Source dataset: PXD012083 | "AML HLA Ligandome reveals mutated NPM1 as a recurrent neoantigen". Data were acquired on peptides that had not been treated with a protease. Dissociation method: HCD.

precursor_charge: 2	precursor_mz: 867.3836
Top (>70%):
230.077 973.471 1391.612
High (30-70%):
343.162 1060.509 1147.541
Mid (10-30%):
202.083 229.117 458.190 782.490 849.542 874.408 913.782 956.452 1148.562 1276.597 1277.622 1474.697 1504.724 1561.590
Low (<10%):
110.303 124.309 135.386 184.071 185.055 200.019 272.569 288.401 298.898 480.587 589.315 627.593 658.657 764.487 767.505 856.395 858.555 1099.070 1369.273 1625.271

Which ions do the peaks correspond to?
230.077	b(2)
973.471	y(8)
1391.612	y(12)
1147.541	y(10)
1060.509	y(9)
343.162	b(3)
202.083	a(2)
956.452	y(8)-NH3
458.190	b(4)
229.117	int DI
589.315	y(4)

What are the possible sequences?
NDIDESSPGTEWERV
Reliability: 99%
Other possibilities: none in contention